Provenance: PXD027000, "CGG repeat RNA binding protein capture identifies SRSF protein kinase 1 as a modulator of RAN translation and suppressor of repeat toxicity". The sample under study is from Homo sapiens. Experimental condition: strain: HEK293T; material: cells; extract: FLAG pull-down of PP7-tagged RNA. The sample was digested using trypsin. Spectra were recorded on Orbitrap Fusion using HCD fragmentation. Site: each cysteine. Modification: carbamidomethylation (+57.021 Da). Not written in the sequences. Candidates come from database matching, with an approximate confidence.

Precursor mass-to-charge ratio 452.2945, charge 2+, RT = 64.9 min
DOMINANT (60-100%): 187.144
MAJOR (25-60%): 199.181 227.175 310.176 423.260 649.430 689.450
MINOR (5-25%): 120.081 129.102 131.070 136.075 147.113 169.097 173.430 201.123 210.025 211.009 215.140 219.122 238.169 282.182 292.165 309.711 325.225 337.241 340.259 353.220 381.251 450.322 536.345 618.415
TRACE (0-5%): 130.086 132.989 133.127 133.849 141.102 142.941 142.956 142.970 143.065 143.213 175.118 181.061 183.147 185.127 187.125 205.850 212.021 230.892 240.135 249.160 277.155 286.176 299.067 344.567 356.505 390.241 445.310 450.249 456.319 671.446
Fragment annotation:
y2+ +SK[Label:2H(4)]: 238.169
y3+ +V: 337.241
y4+ +L: 450.322
y6+ +PA: 618.415
y6++: 309.711
y7+ +A: 689.450
b2+ +TI: 215.140
b3+ +A: 286.176
y1-H2O+: 133.127
y7-H2O+: 671.446
a2+: 187.144
int(APA): 240.135
int(IAP): 282.182
int(IAPA): 353.220
int(PALV): 381.251
First choice: TIAPALVSK[Label:2H(4)] - 98%
Calculated mass: 902.5739 Da
Error: +0.6 ppm
Bonds covered: 5 of 8
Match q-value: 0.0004
From protein: Alpha-enolase (ENO1, P06733)
Location: 72-80